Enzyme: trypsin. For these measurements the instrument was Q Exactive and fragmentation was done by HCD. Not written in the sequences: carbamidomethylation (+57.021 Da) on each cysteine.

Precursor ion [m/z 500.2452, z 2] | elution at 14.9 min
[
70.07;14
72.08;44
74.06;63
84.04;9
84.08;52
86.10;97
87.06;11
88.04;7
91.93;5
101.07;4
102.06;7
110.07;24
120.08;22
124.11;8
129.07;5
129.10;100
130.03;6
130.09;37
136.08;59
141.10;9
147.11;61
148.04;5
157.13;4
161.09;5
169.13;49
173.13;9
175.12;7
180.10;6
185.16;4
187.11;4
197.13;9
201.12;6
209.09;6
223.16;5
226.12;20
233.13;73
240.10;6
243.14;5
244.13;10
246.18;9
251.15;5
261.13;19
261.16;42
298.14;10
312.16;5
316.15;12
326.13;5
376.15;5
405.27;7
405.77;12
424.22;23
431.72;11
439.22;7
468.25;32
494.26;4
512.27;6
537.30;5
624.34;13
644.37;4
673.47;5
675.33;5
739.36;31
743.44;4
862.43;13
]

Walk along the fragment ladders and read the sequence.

A precursor at m/z 500.2452 with charge 2+ means a neutral mass of 998.476 Da.

From a start of water plus a proton (19.018), the y ions read from the C-terminal end:
y1 147.11: +128.09 = K
y2 261.16: +114.05 = N
y3 424.22: +163.06 = Y
y4 537.30: +113.08 = L/I
y5 624.34: +87.04 = S
y6 739.36: +115.02 = D
Step from the last y ion to MH+: 260.12 = tentatively L/I + M(+15.99), or P + Y, order unknown

The b ladder begins at 1.007 (a proton) and is read from the N-terminus:
b2 261.13: +260.12 = tentatively L/I + M(+15.99), or P + Y, order unknown
b3 376.15: +115.02 = D

Sequence with mass gaps: [gap 260.12]DSLYNK. Read L as L or I.

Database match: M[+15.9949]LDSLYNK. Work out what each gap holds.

M[+15.9949]L accounts for the 260.12 gap (calc. 260.119).
The whole peptide comes to 998.474 Da, against 998.476 measured.

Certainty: confident
Explained peaks:
84.08,immonium K-NH3
86.10,immonium L/I
87.06,immonium N
88.04,immonium D
129.10,y1-H2O
130.09,y1-NH3
136.08,immonium Y
147.11,y1
173.13,int. SL-CO
197.13,b2-CH4SO
201.12,int. SL
233.13,a2
243.14,y2-H2O
244.13,y2-NH3
261.13,b2
261.16,y2
298.14,int. LDS-H2O
312.16,b3-CH4SO
316.15,int. LDS
376.15,b3
424.22,y3
468.25,precursor-CH4SO(2+)
512.27,b5-CH4SO
537.30,y4
624.34,y5
675.33,b6-CH4SO
739.36,y6